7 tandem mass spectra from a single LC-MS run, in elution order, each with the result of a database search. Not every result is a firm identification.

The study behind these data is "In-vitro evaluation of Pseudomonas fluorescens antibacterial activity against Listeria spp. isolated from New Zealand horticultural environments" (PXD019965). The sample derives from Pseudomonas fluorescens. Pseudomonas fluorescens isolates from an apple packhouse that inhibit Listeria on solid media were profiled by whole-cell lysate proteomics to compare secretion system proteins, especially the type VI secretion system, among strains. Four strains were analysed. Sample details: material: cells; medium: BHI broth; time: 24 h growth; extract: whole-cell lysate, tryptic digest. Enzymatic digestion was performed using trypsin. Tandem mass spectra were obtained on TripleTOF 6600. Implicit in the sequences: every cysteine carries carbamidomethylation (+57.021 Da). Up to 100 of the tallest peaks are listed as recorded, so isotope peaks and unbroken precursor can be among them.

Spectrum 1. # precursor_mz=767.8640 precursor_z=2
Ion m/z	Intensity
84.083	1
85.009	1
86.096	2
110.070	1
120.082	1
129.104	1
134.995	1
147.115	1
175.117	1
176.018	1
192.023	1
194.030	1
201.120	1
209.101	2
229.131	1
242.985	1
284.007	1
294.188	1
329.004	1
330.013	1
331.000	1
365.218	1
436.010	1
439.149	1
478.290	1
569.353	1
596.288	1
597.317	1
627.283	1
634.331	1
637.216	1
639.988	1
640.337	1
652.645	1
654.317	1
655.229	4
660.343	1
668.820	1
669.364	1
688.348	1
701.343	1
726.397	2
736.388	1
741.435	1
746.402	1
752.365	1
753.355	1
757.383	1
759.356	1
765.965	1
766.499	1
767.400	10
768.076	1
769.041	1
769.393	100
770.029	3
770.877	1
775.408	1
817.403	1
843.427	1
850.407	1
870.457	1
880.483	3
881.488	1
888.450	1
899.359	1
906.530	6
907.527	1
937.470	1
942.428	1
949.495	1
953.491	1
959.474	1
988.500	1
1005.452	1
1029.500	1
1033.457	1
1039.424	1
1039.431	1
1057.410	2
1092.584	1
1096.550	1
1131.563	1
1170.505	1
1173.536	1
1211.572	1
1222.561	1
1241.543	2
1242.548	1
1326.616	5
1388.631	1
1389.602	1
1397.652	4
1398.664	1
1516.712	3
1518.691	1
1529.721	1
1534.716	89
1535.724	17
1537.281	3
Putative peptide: HASDDEPFSALAFK (50%) or HADDSEPFSALAFK (40%)
Fragment matches, assuming the first:
147.115 y1
365.218 y3
880.483 y8
1326.616 y12
1397.652 y13
209.101 b2
655.229 b6
899.359 b8
1057.410 b10
1170.505 b11
1241.543 b12
1388.631 b13
1222.561 y11-NH3
637.216 b6-H2O
1039.424 b10-H2O
759.356 precursor-NH3^2
1534.716 precursor
86.096 imm. L/I
110.070 imm. H
120.082 imm. F
881.488 y8+i
1242.548 b12+i
1398.664 y13+i
1535.724 precursor+i

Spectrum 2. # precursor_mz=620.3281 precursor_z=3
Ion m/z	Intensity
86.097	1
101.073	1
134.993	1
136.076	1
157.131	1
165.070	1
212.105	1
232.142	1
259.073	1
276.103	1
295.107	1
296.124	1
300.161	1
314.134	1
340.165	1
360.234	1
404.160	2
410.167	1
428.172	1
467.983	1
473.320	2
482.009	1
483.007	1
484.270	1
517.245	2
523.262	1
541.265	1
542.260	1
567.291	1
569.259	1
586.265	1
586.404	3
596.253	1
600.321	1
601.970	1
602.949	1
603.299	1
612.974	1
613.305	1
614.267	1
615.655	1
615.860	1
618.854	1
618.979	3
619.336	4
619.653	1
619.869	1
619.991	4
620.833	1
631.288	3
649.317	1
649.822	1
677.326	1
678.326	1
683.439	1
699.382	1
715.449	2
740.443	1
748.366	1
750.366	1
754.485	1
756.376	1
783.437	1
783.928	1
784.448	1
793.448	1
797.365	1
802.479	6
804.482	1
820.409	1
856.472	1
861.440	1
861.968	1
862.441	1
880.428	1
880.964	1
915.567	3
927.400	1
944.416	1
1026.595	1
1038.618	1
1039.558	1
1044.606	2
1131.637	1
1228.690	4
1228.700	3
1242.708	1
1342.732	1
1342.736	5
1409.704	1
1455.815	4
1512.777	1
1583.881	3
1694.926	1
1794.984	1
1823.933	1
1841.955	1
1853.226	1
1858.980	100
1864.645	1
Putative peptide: M(ox)QQLNPSEISEIIKGR (99%)
Fragment matches:
232.142 y2
360.234 y3
473.320 y4
586.404 y5
715.449 y6
802.479 y7
915.567 y8
1044.606 y9
1131.637 y10
1228.690 y11
1342.736 y12
1455.815 y13
1583.881 y14
856.472 y15^2
276.103 b2
404.160 b3
517.245 b4
631.288 b5
944.416 b8
1026.595 y9-H2O
783.437 y14-H2O^2
783.928 y14-NH3^2
212.105 b2-CH4SO
259.073 b2-NH3
567.291 b5-CH4SO
614.267 b5-NH3
797.365 b7-H2O
1858.980 precursor
296.124 internal-PSE-H2O
314.134 internal-PSE
86.097 imm. L/I
101.073 imm. Q

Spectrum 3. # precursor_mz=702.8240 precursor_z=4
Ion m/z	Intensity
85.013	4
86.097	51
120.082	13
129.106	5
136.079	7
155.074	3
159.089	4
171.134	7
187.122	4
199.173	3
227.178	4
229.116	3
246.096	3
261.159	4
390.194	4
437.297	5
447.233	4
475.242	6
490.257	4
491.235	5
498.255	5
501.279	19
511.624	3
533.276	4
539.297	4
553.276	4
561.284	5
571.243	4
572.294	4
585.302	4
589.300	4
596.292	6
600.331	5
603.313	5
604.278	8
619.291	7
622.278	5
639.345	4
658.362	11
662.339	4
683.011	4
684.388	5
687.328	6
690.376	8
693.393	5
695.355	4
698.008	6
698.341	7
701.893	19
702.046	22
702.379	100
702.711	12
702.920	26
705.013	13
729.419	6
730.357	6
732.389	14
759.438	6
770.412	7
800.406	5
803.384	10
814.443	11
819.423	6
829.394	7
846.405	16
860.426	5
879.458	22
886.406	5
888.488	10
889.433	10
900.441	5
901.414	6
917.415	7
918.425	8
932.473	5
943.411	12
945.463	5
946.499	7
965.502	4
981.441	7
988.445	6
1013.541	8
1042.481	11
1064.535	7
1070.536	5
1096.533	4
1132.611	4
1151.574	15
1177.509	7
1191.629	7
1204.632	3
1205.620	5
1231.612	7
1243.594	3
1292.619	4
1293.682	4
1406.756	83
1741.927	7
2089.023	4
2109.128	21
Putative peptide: NM(ox)ITGAAQMDGAILVCSAADGPM(ox)PQTR (85%) or none of these (15%)
Fragment matches:
501.279 y4
917.415 y8
988.445 y9
604.278 b6
803.384 b8
1177.509 b12
1042.481 y10-NH3
86.097 imm. L/I

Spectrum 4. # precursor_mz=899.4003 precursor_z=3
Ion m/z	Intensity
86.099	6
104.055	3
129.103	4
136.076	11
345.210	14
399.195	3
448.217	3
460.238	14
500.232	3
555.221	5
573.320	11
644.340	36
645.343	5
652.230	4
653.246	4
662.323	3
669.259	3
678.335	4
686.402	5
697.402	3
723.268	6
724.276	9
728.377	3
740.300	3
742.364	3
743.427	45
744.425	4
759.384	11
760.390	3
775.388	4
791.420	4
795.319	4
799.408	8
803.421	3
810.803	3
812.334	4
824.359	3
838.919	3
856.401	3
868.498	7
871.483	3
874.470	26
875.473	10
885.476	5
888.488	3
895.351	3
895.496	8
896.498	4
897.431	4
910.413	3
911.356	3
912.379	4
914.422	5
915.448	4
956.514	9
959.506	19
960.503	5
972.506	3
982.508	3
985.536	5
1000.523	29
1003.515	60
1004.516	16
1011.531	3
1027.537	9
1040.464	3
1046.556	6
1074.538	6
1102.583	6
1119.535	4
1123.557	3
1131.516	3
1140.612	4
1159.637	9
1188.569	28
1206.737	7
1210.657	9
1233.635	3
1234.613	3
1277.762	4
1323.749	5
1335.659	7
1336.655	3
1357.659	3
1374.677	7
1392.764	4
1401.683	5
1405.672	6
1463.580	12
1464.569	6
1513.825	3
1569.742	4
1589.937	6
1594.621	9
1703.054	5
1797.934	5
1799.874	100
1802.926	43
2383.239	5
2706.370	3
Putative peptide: GNYGYNAATSEYGDMVEMGILDPTK (99%)
Fragment matches:
345.210 y3
460.238 y4
573.320 y5
686.402 y6
743.427 y7
874.470 y8
1003.515 y9
1102.583 y10
1233.635 y11
1405.672 y13
555.221 b5
669.259 b6
740.300 b7
912.379 b9
1463.580 b14
1594.621 b15
129.103 y1-H2O
652.230 b6-NH3
723.268 b7-NH3
895.351 b9-NH3
86.099 imm. L/I
104.055 imm. M
136.076 imm. Y
744.425 y7+i
875.473 y8+i
1004.516 y9+i

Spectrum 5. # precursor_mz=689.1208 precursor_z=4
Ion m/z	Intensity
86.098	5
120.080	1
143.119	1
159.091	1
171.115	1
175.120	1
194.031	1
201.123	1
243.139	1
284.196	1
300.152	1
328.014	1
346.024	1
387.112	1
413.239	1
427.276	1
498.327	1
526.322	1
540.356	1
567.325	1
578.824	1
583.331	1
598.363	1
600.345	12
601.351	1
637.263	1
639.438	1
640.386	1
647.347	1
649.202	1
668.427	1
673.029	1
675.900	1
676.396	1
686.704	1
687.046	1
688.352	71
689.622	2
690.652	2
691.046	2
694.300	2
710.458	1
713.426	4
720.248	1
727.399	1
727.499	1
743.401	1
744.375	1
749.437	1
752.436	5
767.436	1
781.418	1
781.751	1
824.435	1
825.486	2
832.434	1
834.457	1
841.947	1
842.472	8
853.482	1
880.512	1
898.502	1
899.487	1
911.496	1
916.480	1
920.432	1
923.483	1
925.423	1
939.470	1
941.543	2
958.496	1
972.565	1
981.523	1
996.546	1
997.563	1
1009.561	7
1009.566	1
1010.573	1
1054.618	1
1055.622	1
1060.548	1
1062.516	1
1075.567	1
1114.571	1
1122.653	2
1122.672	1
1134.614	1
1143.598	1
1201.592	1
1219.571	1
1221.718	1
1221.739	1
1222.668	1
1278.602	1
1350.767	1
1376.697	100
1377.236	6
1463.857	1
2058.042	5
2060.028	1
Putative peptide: LGLELGLPYDMVYRHPFPGPGLGVR (30%) or IGLELGLPYDMVYRHPFPGPGLGVR (30%) or none of these (40%)
Fragment matches, assuming the first:
175.120 y1
598.363 y6
752.436 y8
996.546 y10
567.325 y11^2
841.947 y15^2
2058.042 y18
1114.571 y20^2
171.115 b2
284.196 b3
413.239 b4
526.322 b5
143.119 a2
498.327 a5
1377.236 precursor^2
86.098 imm. L/I
120.080 imm. F
Probable co-eluting peptide: RLPAELSLELVEIPLNTR, 3+, precursor 688.40. Ions: y5 600.345, y6 713.426, b7 767.436, y7 842.472, y8 941.543, b9 1009.566, y9 1054.618, b10 1122.653, b11 1221.718, b12 1350.767, b13 1463.857

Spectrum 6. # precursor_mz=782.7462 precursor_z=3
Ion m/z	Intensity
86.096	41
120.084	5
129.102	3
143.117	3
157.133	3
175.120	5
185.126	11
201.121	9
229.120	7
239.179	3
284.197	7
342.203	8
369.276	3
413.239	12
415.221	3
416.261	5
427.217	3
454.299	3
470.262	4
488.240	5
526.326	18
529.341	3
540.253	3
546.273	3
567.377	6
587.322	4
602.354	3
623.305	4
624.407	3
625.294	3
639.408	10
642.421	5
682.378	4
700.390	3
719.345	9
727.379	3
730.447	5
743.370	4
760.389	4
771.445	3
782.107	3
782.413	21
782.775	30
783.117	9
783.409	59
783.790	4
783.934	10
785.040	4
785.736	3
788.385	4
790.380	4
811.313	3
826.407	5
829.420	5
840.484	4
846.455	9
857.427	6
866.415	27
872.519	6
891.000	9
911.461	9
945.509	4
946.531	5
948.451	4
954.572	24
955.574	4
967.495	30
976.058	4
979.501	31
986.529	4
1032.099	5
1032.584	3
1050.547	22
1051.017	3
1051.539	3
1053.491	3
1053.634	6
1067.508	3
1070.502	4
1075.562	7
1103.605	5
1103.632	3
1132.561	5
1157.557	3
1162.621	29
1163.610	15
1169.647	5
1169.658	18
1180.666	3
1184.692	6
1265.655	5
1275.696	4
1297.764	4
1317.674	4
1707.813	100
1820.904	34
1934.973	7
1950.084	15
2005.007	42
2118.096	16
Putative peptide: DIIAILGMDELSETDKQLVSR (99%)
Fragment matches:
175.120 y1
602.354 y5
730.447 y6
946.531 y8
1075.562 y9
1162.621 y10
1275.696 y11
760.389 y13^2
1707.813 y15
1820.904 y16
967.495 y17^2
2005.007 y18
2118.096 y19
229.120 b2
342.203 b3
413.239 b4
526.326 b5
639.408 b6
1050.547 y19-H2O^2
201.121 a2
284.197 internal-ILG
86.096 imm. L/I

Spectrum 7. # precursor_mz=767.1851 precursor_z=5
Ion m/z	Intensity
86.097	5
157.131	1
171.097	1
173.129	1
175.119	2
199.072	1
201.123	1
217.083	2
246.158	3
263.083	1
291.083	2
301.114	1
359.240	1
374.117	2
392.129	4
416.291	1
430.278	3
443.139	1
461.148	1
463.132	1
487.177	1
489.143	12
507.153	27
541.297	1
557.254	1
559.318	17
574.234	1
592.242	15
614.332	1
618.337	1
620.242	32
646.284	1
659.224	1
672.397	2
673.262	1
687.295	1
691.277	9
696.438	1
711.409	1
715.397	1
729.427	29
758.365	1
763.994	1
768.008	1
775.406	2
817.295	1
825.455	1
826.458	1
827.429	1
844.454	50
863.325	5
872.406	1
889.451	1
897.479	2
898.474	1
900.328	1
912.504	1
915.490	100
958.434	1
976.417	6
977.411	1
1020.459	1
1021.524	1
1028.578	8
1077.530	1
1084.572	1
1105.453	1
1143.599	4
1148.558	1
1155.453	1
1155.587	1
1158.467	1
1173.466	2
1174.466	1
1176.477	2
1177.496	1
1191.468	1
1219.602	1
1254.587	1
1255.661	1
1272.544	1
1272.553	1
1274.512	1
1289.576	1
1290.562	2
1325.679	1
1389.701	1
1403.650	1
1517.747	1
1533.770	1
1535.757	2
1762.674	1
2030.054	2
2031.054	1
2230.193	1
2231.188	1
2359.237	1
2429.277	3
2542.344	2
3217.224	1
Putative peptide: ANDDAGDGTTTATVLAQSIVNEGLKAVAAGMNPM(ox)DLKR (55%) or ANDDAGDGTTTATVLAQSIVNEGLKAVAAGM(ox)NPMDLKR (5%) or none of these (40%)
Fragment matches, assuming the first:
175.119 y1
416.291 y3
775.406 y6
889.451 y7
1077.530 y9
1148.558 y10
1219.602 y11
1389.701 y13
844.454 y16^2
2030.054 y19
2230.193 y21
2429.277 y23
2542.344 y24
301.114 b3
487.177 b5
659.224 b7
817.295 b9
1191.468 b13
1290.562 b14
1403.650 b15
825.455 y7-CH4SO
900.328 b10-H2O
1173.466 b13-H2O
1272.544 b14-H2O
86.097 imm. L/I
1174.466 b13-H2O+i
2031.054 y19+i
2231.188 y21+i